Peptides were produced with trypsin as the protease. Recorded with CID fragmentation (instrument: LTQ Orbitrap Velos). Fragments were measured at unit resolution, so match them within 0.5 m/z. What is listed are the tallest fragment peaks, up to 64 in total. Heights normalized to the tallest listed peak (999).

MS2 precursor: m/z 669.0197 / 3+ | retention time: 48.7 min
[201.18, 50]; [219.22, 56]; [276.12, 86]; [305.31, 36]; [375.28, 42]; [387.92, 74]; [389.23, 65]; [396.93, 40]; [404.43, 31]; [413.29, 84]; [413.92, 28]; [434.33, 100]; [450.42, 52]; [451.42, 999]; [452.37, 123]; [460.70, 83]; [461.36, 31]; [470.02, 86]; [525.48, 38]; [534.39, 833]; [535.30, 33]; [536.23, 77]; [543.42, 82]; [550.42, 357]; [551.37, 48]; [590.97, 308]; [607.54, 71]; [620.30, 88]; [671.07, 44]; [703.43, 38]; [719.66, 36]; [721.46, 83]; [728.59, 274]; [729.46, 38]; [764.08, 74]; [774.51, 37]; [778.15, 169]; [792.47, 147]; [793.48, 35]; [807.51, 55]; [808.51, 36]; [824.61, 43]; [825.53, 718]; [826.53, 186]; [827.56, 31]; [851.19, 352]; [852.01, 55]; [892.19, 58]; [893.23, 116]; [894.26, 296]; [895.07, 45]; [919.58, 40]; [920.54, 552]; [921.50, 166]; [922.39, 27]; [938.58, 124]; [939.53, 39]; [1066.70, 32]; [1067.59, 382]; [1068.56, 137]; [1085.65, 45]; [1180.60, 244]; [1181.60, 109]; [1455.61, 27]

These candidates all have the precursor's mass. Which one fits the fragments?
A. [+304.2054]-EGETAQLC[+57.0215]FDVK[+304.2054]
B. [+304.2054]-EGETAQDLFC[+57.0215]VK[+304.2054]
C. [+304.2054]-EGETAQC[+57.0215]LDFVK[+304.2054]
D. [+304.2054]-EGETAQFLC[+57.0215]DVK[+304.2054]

D, i.e. [+304.2054]-EGETAQFLC[+57.0215]DVK[+304.2054]. b and y ions matched: 12 for A, 12 for B, 12 for C and 18 for D.

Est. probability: 0.99
What each peak is:
y4²⁺ 413.29
b1 434.33
y1 451.42
y1 iso1 452.37
b6²⁺ 460.70
y5²⁺ 470.02
b7-H2O²⁺ 525.48
b7²⁺ 534.39
y6²⁺ 543.42
y2 550.42
y2 iso1 551.37
b8²⁺ 590.97
y7²⁺ 607.54
b3 620.30
b9²⁺ 671.07
b4-H2O 703.43
b4 721.46
b10²⁺ 728.59
b5-H2O 774.51
b11²⁺ 778.15
b5 792.47
b5 iso1 793.48
y4-H2O 807.51
y4 825.53
y4 iso1 826.53
b6 920.54
b6 iso1 921.50
y5 938.58
y5 iso1 939.53
b7 1067.59
b7 iso1 1068.56
y6 1085.65
b8 1180.60
b8 iso1 1181.60
b10 1455.61